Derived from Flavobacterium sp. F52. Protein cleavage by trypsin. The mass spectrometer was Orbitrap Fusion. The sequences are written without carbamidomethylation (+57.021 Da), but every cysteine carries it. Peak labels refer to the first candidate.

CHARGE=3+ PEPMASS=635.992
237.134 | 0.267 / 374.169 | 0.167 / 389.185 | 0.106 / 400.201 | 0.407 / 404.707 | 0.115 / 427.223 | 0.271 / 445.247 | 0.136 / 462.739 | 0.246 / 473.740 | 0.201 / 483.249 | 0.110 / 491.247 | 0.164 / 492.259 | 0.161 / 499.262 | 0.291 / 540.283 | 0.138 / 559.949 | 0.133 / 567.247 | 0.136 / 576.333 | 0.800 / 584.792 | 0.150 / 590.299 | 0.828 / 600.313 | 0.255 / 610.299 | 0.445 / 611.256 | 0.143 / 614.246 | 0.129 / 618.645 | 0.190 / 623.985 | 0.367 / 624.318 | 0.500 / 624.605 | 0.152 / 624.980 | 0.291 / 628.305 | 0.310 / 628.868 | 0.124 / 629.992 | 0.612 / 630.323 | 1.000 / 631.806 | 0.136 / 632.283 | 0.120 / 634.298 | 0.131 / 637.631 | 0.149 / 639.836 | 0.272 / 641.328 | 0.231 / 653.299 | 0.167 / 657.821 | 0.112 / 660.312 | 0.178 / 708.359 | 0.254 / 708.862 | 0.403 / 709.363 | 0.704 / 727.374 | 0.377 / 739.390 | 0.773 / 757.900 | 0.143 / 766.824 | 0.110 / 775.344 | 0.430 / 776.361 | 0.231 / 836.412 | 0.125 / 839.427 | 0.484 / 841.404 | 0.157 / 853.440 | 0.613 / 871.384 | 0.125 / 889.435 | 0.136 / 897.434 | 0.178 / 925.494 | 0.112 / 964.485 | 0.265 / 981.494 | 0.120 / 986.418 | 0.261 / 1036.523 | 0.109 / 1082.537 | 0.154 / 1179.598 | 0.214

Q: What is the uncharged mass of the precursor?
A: M = (m/z − 1.00728) × 3 = 1904.954 Da.

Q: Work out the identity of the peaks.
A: 576.33 = y5 | 739.39 = y6 | 853.44 = y7 | 427.22 = y7++ | 462.74 = y8++ | 981.49 = y9 | 1082.54 = y10 | 1179.60 = y11 | 590.30 = y11++ | 639.84 = y12++ | 708.36 = y13++ | 757.90 = y14++ | 839.43 = y15++ | 491.25 = b4 | 628.31 = b5 | 727.37 = b6 | 836.41 = y7-NH3 | 374.17 = b3-H2O | 610.30 = b5-H2O | 709.36 = b6-H2O | 964.49 = b9-H2O | 600.31 = a5 | 629.99 = prec-H2O+++ | 630.32 = prec-NH3+++ | 237.13 = int(VH) | 499.26 = int(VYVH) | 708.86 = y13++ 13C

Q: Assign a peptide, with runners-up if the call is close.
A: EVYVHVPTGANYSDVKK, probability 99%

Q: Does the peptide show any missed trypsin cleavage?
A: 1 missed, following K16.

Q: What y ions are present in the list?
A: y5, y6, y7, y8, y9, y10, y11, y12, y13, y14 and y15.

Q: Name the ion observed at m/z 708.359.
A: m/z 708.359 represents y13++, namely the last 13 residues (HVPTGANYSDVKK), charge 2+.

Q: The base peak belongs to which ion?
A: The m/z 630.323 peak is prec-NH3+++, meaning the whole peptide after loss of ammonia.